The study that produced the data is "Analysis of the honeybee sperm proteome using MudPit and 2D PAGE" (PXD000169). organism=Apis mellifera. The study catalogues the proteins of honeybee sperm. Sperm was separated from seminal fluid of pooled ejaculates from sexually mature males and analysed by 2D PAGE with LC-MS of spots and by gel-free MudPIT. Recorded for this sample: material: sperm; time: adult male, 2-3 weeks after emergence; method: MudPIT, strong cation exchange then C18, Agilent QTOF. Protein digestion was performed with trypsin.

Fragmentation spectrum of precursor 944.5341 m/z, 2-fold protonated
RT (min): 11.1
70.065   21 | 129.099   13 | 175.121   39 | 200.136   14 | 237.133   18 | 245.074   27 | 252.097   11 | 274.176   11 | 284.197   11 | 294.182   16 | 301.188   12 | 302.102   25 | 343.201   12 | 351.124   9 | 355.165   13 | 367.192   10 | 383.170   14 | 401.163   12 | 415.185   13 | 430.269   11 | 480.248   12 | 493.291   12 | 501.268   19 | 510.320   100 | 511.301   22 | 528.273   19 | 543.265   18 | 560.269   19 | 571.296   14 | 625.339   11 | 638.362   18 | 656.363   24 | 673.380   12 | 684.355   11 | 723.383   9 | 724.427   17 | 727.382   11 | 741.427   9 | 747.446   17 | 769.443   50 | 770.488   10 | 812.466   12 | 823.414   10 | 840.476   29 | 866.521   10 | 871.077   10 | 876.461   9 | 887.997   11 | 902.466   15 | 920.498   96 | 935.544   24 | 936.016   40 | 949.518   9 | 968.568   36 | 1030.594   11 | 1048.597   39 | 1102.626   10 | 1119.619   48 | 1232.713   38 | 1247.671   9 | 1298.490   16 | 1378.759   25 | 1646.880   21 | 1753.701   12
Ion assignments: [(175.121, "y(1) +R"), (510.320, "y(4) +HVV"), (625.339, "y(5) +N[Deamidated]"), (823.414, "y(7) +TP"), (920.498, "y(8) +P"), (1048.597, "y(9) +K"), (1119.619, "y(10) +A"), (1232.713, "y(11) +I"), (673.380, "y(12)(2+) +L"), (1646.880, "y(15) +DEG"), (887.997, "y(16)(2+) +K"), (543.265, "b(5)"), (656.363, "b(6) +L"), (769.443, "b(7) +I"), (840.476, "b(8) +A"), (968.568, "b(9) +K"), (1378.759, "b(13)"), (493.291, "y(4)-NH3"), (902.466, "y(8)-H2O"), (1030.594, "y(9)-H2O"), (1102.626, "y(10)-NH3"), (638.362, "b(6)-H2O"), (935.544, "prec-H2O(2+)"), (936.016, "prec-NH3(2+)"), (200.136, "AK internal"), (237.133, "HV internal"), (245.074, "DE internal"), (284.197, "GLI internal"), (302.102, "DEG internal"), (415.185, "DEGL internal"), (70.065, "Imm-P")]
Proposed peptides:
1. LKDEGLIAKPTPN[Deamidated]HVVR | 0.98
Modified residues: deamidation on N13 | Elemental formula: C84H142N24O25 | Monoisotopic mass: 1887.0578 Da | Precursor mass error: -2.2 ppm | Share of listed intensity explained: 67% | Cleavages seen: 11 of 16 | Observed mass: 1887.054 Da | Order not fixed by the main ion series: D3-G5, T11-P12, H14-V16